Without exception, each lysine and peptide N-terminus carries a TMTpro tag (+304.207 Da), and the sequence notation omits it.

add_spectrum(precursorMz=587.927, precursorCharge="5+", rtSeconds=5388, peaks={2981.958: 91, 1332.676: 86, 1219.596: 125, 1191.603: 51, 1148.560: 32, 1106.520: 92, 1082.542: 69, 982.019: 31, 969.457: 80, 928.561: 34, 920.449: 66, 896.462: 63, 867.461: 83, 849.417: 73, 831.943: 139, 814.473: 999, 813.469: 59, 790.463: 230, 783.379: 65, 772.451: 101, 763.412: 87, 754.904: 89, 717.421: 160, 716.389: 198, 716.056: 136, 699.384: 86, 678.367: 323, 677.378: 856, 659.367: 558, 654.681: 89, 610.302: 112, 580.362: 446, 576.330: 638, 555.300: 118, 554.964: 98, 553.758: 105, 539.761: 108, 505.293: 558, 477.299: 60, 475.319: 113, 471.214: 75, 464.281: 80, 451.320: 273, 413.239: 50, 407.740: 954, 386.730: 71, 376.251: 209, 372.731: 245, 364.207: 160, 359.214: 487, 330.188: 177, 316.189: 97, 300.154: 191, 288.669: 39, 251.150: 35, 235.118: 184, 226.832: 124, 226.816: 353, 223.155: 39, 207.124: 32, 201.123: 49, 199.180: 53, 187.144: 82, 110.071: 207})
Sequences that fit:
- AEATILADIAHQFWHIPHEK (99%)
Elemental formula: C124[13C]14H209N31[15N]4O35
Theoretical neutral mass: 2934.6001 Da
Intensity explained: 73%
Cleavages seen: 15 of 19
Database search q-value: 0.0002
Observed mass: 2934.599 Da
Order taken from the database: L6-A7, D8-I9, F13-H15
Explained peaks: 814.473 -> y4, 407.740 -> y4(2+), 677.378 -> b4, 576.330 -> b3, 505.293 -> b2, 659.367 -> b4-18, 359.214 -> y3(2+), 580.362 -> y2, 451.320 -> y1, 790.463 -> b5, 376.251 -> b1, 110.071 -> imm(H), 716.389 -> y15(3+)+i, 300.154 -> internal LAD, 235.118 -> internal PH, 717.421 -> y3, 831.943 -> y10(2+), 716.056 -> y15(3+), 555.300 -> y10(3+)+i, 772.451 -> b5-18, 554.964 -> y10(3+), 754.904 -> y9-17(2+), 654.681 -> y13(3+), 763.412 -> y9(2+), 699.384 -> y8(2+), 867.461 -> y11(2+), 464.281 -> y5(2+), 471.214 -> internal FWH, 477.299 -> a2, 413.239 -> internal ILAD, 223.155 -> internal HI-28, 251.150 -> internal HI, 207.124 -> internal PH-28

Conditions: Proteolytic enzyme: trypsin. Measurements were performed with Orbitrap Fusion Lumos as the instrument.